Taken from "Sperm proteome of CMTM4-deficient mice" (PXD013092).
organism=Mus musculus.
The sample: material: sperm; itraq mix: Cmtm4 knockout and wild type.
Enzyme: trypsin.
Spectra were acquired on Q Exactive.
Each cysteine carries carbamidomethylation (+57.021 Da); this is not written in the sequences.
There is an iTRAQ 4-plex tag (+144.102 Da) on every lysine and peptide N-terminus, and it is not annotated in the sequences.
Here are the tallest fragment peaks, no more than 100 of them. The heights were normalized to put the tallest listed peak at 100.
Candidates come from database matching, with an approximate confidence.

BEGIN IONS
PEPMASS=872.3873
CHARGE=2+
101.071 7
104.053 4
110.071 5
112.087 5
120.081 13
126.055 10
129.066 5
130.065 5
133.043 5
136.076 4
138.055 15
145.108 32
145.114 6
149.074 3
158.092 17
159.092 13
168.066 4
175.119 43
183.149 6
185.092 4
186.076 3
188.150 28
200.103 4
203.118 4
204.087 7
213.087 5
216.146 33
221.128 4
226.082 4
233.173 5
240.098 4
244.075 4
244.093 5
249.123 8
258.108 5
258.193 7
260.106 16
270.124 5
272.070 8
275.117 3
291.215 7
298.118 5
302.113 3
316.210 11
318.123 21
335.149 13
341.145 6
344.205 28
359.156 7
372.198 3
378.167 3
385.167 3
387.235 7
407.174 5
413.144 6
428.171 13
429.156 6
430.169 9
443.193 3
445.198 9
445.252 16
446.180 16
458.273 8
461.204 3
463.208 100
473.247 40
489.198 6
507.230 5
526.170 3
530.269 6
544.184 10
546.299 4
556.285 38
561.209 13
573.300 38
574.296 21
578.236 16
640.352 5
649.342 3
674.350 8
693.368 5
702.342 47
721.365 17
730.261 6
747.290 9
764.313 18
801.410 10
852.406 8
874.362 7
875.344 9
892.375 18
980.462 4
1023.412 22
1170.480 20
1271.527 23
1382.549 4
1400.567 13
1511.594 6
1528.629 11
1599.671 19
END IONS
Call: AQETFMQWDQCR
Probability: 99%
Next best: n/a
Molecular formula: C71[13C]3H110N21[15N]O23S2
Theoretical neutral mass: 1742.7627 Da
Explained intensity: 70%
Bonds covered: 11 of 11
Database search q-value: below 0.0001
Protein's organism: Mus musculus
Labelled peaks: 101.071 [immonium Q]; 104.053 [immonium M]; 112.087 [immonium R-NH3]; 120.081 [immonium F]; 133.043 [immonium C(cam)]; 145.108 [tag ion]; 158.092 [y1-NH3]; 159.092 [immonium W]; 175.119 [y1]; 188.150 [a1]; 216.146 [b1]; 221.128 [int. TF-CO]; 240.098 [int. QE-H2O]; 244.093 [int. DQ]; 249.123 [int. TF]; 258.108 [int. QE]; 260.106 [int. MQ]; 302.113 [int. WD]; 316.210 [a2]; 318.123 [y2-NH3]; 335.149 [y2]; 341.145 [int. QET-H2O]; 344.205 [b2]; 359.156 [int. QET]; 378.167 [int. ETF]; 407.174 [int. FMQ]; 430.169 [int. QWD]; 445.198 [y3-H2O]; 445.252 [a3]; 446.180 [y3-NH3]; 463.208 [y3]; 473.247 [b3]; 546.299 [a4]; 556.285 [b4-H2O]; 561.209 [y4-NH3]; 574.296 [b4]; 578.236 [y4]; 693.368 [a5]; 721.365 [b5]; 747.290 [y5-NH3]; 764.313 [y5]; 852.406 [b6]; 874.362 [y6-H2O]; 875.344 [y6-NH3]; 892.375 [y6]; 980.462 [b7]; 1023.412 [y7]; 1170.480 [y8]; 1271.527 [y9]; 1382.549 [y10-H2O]; 1400.567 [y10]; 1511.594 [y11-NH3]; 1528.629 [y11]